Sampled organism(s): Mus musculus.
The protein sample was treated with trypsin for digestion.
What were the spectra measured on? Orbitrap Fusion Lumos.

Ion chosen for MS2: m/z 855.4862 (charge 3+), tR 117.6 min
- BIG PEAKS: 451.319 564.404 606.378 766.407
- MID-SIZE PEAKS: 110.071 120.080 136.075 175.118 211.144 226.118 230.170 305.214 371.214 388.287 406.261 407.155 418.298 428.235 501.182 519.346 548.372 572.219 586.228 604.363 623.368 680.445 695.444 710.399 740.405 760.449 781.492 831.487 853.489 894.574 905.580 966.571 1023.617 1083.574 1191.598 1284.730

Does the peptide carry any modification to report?
Yes. Modification entry: a TMTpro tag on the N-terminus and a TMTpro tag on K17.

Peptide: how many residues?
The peptide has 17 residues.

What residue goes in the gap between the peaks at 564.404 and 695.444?
The spacing comes out at 131.040. That corresponds to methionine (M), residue mass 131.040.

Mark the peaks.
305.214 whole tag
406.261 b1
451.319 y1
519.346 b2
564.404 y2
586.228 int. PQNMD
606.378 b3
695.444 y3
831.487 b5
905.580 y5
1191.598 b8

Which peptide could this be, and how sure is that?
[TMTpro]-TISPQNMDILQNPLMIK[TMTpro] (99%)

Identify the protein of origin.
Alpha-N-acetylgalactosaminidase (Naga, Q9QWR8), residues 288 to 304.

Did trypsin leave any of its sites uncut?
None.

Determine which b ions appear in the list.
b1, b2, b3, b5 and b8.